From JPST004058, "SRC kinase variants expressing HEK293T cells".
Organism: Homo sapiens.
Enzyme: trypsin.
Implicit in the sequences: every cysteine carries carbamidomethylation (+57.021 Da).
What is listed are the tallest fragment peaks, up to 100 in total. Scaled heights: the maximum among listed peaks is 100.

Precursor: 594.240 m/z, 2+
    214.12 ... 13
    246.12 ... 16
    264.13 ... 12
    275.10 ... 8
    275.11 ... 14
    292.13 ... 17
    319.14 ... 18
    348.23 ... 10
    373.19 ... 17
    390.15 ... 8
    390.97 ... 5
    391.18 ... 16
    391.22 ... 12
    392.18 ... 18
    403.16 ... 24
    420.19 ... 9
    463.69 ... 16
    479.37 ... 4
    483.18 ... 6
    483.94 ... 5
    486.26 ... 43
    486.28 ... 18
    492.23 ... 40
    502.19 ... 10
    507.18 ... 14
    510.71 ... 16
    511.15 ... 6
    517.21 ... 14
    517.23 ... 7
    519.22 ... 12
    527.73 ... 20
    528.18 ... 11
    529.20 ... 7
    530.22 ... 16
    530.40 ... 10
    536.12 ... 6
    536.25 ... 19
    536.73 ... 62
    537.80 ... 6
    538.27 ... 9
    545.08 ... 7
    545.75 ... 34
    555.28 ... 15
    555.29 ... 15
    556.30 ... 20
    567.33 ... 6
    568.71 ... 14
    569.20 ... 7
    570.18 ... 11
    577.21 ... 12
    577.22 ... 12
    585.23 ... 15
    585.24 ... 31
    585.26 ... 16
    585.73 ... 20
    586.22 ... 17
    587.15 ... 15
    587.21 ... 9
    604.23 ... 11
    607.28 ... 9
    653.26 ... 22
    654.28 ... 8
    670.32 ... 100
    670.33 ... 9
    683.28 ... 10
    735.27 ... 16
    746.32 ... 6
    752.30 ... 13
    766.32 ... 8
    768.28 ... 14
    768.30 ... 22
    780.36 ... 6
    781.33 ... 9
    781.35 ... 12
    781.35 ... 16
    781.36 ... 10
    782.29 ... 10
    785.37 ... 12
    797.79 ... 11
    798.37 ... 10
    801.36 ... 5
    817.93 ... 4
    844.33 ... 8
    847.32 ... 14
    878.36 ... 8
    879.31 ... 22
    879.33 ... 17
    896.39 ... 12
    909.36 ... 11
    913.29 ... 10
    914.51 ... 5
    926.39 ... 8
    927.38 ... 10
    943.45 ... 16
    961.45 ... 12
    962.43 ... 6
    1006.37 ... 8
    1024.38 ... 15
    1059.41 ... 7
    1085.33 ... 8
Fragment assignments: 486.26 y4; 653.26 y5 +S(+79.97); 768.30 y6 +D; 1059.41 y8 +YQ; 530.22 y8^2; 292.13 b2 +QY; 420.19 b3 +Q; 913.29 b7; 555.28 y5-98; 670.32 y6-98; 798.37 y7-98; 879.33 y7-17; 961.45 y8-98; 403.16 b3-17; 517.21 b4-18; 604.23 b5-98; 264.13 a2; 585.24 p-18^2; 585.73 p-17^2
Candidates, best first:
1. QYQDS(+79.97)PNQK 99%
Modified residues: phosphorylation on S5
Formula: C46H71N14O21P
Intensity explained: 29%
Bond coverage: 6 of 8
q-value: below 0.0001
From protein: m7GpppN-mRNA hydrolase (DCP2, Q8IU60)
Protein positions: 325-333
Protein's organism: Homo sapiens
Neutral mass: 1186.465 Da